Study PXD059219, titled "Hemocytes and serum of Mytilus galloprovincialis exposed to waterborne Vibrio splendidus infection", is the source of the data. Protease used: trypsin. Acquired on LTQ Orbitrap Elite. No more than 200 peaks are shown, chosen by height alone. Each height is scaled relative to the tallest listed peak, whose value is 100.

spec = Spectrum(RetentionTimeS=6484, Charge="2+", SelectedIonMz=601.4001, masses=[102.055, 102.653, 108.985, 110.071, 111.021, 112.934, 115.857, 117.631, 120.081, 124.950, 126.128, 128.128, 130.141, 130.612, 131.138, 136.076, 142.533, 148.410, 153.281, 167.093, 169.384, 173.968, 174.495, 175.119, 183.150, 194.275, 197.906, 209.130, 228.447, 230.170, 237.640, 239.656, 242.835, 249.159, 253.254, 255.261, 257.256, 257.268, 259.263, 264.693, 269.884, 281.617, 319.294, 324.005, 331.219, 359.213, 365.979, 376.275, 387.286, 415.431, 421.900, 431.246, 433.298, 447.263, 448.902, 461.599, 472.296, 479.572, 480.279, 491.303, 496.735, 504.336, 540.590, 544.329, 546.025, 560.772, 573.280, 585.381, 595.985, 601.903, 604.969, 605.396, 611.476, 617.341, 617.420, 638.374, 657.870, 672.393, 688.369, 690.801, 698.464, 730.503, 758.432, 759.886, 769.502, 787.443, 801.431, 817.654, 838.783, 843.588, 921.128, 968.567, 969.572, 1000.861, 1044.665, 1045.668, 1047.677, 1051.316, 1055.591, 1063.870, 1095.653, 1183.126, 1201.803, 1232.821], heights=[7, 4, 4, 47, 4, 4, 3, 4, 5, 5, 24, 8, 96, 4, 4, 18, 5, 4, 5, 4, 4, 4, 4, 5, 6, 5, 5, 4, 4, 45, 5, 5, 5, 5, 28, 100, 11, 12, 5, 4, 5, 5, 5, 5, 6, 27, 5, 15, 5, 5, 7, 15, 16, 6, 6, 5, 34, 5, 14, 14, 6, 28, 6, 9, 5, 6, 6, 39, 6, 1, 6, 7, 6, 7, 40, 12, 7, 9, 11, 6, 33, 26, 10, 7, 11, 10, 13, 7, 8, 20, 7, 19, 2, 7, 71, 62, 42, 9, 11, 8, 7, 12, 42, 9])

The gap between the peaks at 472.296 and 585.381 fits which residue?
The separation is 113.085, consistent with leucine or isoleucine (L/I) at residue mass 113.084.

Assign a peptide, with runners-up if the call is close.
[+229.1629]-ELIIAGK[+229.1629] 98%

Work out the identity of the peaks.
102.055 E immonium; 126.128 reporter ion; 128.128 reporter ion; 130.141 reporter ion; 131.138 reporter ion; 230.170 cleaved tag; 331.219 a1; 359.213 b1; 376.275 y1; 433.298 y2; 472.296 b2; 504.336 y3; 585.381 b3; 617.420 y4; 698.464 b4; 730.503 y5; 769.502 b5; 843.588 y6